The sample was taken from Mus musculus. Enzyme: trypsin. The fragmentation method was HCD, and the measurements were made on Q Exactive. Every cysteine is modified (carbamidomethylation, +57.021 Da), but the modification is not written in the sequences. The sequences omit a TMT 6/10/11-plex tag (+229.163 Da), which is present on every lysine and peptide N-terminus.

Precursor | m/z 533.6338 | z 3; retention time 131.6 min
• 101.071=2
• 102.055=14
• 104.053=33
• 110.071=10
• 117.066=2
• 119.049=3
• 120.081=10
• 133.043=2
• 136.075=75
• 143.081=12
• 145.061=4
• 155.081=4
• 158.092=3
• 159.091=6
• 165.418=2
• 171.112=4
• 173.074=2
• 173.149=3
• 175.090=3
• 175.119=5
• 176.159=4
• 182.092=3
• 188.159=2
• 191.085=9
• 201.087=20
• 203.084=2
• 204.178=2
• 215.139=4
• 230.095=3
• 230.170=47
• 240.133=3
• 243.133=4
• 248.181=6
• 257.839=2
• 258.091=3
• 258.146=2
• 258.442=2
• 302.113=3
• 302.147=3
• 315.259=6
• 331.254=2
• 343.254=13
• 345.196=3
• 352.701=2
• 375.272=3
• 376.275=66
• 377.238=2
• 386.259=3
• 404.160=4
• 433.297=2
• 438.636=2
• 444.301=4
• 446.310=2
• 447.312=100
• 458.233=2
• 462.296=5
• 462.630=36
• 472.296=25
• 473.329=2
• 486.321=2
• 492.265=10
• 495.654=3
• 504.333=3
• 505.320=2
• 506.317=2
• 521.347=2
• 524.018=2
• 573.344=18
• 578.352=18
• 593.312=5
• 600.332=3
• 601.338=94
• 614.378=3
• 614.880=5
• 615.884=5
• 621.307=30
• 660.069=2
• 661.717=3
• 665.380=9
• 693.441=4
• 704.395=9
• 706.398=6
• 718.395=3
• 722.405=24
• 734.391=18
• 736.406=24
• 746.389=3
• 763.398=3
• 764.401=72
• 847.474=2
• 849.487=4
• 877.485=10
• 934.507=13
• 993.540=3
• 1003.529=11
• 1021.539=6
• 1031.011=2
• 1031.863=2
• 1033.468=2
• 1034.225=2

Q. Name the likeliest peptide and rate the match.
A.
- LEEYLGSMAK, probability 99%

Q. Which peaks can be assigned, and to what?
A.
102.06  imm E
104.05  imm M
117.07  internal-GS-CO
136.08  imm Y
145.06  internal-GS
171.11  internal-LG
175.09  internal-MA-CO
203.08  internal-MA
230.17  tag ion
240.13  internal-LGS-H2O
258.15  internal-LGS
315.26  a1
343.25  b1
352.70  y5-H2O^2+
376.28  y1
444.30  a2
447.31  y2
472.30  b2
573.34  a3
578.35  y3
601.34  b3
665.38  y4
704.40  y5-H2O
722.41  y5
736.41  a4
746.39  b4-H2O
764.40  b4
849.49  a5
877.49  b5
934.51  b6
993.54  a7
1003.53  b7-H2O
1021.54  b7

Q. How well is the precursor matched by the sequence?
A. Calculation gives m/z 533.6337, hence an error of +0.3 ppm.

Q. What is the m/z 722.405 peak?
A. mz=722.405; ion=y5; description=the last 5 residues (GSMAK), charge 1+

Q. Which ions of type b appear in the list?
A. b1, b2, b3, b4, b5, b6 and b7.

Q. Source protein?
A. Exocyst complex component 7 (Exoc7, O35250), residues 109 to 118 (not unique: other genes encoding it, 1).